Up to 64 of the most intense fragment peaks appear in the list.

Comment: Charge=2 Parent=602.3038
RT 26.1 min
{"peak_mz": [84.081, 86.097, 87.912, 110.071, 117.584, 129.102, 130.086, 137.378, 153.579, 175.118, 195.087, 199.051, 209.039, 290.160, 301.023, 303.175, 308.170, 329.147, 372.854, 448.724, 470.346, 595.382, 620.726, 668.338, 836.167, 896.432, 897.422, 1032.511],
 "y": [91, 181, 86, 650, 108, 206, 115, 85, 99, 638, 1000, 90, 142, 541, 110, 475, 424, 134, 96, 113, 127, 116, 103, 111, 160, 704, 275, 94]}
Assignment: HGIPMHLDGAR (prob. 99%)
Elemental formula: C51H82N18O14S
Calculated monoisotopic mass: 1202.5979 Da
Mass error: -4.0 ppm
Intensity explained: 68%
Bonds covered: 5 of 10
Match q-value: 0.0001
Protein match: L-allo-threonine aldolase (ltaA, A0A0K2GAZ3)
Taxon: Nitrospira moscoviensis
Order not fixed by the main ion series: H1-G2, P4-M5, H6-D8, G9-A10
Interpreted peaks: Imm-L/I 86.097; Imm-H 110.071; y1 175.118; b2 195.087; b3-H2O 290.160; y3 303.175; b3 308.170; y8²⁺ 448.724; y6 668.338; y8 896.432

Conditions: Source organism: Nitrospira moscoviensis. Recorded for this sample: run type: fraction series; strain: M-1; genome: NZ_CP011801.1; material: cells; medium: NOB mineral salts medium with nitrite; setting: membrane bioreactor, steady state; extract: soluble protein fraction, high pH reversed-phase fractionated; fraction: high pH fraction 4. The digestion used trypsin. Recorded on Q Exactive.